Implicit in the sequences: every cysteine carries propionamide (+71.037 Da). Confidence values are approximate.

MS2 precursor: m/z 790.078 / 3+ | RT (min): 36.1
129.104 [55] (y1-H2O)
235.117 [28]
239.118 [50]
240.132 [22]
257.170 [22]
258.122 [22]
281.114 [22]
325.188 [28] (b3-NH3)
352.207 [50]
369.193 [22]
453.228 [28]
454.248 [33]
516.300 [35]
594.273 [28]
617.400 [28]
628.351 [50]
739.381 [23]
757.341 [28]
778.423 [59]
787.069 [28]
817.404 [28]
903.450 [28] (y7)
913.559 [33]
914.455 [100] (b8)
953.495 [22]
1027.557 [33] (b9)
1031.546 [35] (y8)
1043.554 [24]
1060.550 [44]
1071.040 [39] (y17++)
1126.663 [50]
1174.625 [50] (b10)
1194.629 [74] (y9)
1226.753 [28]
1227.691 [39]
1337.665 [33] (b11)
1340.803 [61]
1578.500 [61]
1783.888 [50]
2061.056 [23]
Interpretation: KVNEQLSDIFYKDDLNWLK (0.90)
Mods: none
Calculated monoisotopic mass: 2367.2111 Da
Explained intensity: 31%
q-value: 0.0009
From protein: Nebulin (NEB, A0A8C4F3W3)
Position in protein: 4498-4516
Species: Dicentrarchus labrax
Stretches of unproven order: K1-V2, N3-D8, D13-K19

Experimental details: In terms of species, the sample is from Dicentrarchus labrax. The sample: run type: pooled QC. Peptides were produced with trypsin as the protease. Which instrument? TripleTOF 5600.